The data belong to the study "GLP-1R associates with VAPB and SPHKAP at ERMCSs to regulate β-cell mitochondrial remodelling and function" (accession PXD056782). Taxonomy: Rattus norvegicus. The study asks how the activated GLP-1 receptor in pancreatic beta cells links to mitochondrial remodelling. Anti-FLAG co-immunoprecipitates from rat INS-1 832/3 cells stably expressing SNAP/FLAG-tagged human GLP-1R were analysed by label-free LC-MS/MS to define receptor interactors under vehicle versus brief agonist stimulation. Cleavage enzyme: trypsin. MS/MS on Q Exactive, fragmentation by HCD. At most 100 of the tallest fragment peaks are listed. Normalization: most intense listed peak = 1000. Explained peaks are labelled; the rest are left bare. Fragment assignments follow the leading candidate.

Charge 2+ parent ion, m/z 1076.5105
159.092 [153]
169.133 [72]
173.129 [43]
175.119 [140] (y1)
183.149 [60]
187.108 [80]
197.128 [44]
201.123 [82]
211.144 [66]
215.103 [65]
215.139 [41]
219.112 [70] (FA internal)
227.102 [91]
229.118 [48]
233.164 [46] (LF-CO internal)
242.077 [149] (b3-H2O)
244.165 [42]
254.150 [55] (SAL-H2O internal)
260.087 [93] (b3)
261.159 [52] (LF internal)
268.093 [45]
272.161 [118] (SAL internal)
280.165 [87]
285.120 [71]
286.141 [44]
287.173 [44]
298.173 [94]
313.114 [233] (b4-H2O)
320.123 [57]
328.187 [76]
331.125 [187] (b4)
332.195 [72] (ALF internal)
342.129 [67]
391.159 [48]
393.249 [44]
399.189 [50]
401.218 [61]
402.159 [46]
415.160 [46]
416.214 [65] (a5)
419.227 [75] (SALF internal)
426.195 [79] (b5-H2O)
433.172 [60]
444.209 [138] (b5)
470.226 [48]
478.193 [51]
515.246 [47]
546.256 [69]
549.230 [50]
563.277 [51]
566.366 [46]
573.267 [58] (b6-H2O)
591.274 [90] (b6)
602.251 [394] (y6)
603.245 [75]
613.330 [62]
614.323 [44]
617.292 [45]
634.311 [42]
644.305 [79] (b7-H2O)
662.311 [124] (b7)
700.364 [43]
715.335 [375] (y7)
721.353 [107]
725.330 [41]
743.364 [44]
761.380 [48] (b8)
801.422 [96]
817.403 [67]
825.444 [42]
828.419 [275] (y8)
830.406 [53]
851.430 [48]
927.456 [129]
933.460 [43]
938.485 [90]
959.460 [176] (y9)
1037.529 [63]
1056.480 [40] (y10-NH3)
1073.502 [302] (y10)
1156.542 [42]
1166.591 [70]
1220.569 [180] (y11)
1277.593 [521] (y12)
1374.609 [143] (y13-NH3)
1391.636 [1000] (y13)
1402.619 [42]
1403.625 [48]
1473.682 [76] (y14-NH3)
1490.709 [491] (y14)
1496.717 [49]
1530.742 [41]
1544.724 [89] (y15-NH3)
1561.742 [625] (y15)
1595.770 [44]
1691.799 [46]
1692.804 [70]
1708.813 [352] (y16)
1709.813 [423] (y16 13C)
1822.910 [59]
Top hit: GDSALFAVNGFNMLIN(-nh3)GGSER [more likely than not, 70%]; alternatively none of these [less likely, 30%]
Observed mass: 2151.006 Da